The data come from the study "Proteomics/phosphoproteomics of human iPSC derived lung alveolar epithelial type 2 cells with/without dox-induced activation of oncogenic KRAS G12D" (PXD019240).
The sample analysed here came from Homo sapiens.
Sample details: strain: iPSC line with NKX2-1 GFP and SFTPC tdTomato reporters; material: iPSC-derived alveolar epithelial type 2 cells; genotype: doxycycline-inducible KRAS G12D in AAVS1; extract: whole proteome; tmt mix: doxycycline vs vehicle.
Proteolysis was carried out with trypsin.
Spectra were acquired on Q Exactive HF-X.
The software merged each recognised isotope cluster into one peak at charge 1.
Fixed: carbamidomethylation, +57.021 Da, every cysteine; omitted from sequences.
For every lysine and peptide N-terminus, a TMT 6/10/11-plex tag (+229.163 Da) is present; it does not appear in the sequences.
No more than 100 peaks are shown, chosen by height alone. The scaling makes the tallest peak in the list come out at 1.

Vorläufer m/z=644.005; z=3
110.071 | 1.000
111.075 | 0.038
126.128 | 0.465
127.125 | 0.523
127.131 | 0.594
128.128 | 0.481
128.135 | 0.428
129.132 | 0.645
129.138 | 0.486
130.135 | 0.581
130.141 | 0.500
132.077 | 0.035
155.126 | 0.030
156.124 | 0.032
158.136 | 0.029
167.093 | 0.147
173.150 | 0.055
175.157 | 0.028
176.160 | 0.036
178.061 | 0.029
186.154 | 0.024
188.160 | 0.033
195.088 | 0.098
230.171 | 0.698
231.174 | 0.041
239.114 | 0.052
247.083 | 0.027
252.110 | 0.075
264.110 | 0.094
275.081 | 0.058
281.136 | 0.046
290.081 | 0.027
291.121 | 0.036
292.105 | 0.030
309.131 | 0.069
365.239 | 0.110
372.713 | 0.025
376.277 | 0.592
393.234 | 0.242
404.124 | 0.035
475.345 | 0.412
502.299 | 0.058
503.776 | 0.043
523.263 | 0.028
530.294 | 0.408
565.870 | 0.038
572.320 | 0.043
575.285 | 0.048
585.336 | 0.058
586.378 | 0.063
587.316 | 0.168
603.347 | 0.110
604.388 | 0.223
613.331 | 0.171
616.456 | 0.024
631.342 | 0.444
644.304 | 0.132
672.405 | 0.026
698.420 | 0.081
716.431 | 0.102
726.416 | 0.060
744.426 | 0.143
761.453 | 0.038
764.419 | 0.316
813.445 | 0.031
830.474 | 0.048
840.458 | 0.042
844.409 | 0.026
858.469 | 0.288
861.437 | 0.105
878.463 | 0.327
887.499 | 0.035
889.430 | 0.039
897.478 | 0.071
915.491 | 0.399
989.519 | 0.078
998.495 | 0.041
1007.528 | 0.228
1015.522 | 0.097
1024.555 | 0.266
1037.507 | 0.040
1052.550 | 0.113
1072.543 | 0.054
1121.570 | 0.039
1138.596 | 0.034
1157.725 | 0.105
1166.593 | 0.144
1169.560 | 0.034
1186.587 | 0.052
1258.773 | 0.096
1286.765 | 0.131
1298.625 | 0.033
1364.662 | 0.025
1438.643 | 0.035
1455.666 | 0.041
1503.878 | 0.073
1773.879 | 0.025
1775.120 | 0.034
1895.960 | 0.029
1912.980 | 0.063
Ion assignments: [(376.277, "y1+"), (475.345, "y2+"), (604.388, "y3+"), (764.419, "y4+"), (878.463, "y5+"), (1015.522, "y6+"), (1072.543, "y7+"), (1186.587, "y8+"), (393.234, "b1+"), (530.294, "b2+"), (631.342, "b3+"), (744.426, "b4+"), (372.713, "b4++"), (858.469, "b5+"), (915.491, "b6+"), (1052.550, "b7+"), (1166.593, "b8+"), (1455.666, "b10+"), (586.378, "y3-H2O+"), (861.437, "y5-NH3+"), (998.495, "y6-NH3+"), (1169.560, "y8-NH3+"), (613.331, "b3-H2O+"), (726.416, "b4-H2O+"), (840.458, "b5-H2O+"), (897.478, "b6-H2O+"), (575.285, "b8-NH3++"), (1438.643, "b10-NH3+"), (365.239, "a1+"), (502.299, "a2+"), (603.347, "a3+"), (716.431, "a4+"), (830.474, "a5+"), (887.499, "a6+"), (1024.555, "a7+"), (1138.596, "a8+"), (167.093, "internal GH-CO"), (195.088, "internal GH"), (239.114, "internal HT"), (252.110, "internal HN"), (275.081, "internal NC"), (290.081, "internal CE"), (309.131, "internal NGH"), (404.124, "internal NCE"), (110.071, "Imm-H"), (230.171, "cleaved tag"), (126.128, "reporter"), (127.125, "reporter"), (127.131, "reporter"), (128.128, "reporter"), (128.135, "reporter"), (129.132, "reporter"), (129.138, "reporter"), (130.135, "reporter"), (130.141, "reporter"), (111.075, "Imm-H isotope"), (231.174, "cleaved tag isotope")]
Candidate: YHTINGHNCEVK
Match probability: 99%
Modified residues: only the fixed ones
Chemical formula: C78[13C]8H134N22[15N]2O24S
Calculated monoisotopic mass: 1928.9933 Da
Cleavages seen: 11 of 11
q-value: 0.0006
Protein's organism: Homo sapiens